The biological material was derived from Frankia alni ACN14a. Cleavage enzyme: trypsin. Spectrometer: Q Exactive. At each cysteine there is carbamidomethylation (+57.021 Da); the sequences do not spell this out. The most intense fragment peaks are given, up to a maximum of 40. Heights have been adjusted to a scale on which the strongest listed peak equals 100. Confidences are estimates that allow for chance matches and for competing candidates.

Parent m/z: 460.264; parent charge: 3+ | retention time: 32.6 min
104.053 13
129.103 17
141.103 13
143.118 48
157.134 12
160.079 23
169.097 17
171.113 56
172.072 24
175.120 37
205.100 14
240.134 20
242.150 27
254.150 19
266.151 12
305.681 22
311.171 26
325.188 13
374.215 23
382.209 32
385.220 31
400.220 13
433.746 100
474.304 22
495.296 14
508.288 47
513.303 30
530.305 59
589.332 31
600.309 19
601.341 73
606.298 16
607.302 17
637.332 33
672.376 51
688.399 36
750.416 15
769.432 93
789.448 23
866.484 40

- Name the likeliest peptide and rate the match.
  {"VAALSAPPAAGVQAR": "very high"}

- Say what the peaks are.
  141.103 AP-CO internal, 143.118 a2, 169.097 AP internal, 171.113 b2, 175.120 y1, 240.134 PAA internal, 242.150 b3, 266.151 APP internal, 374.215 y3, 385.220 y8 2+, 433.746 y9 2+, 495.296 b6-H2O, 513.303 b6, 530.305 y5, 601.341 y6, 672.376 y7, 769.432 y8, 866.484 y9

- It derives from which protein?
  Type 1 encapsulin shell protein (FRAAL4503, Q0RH88), residues 55 to 69.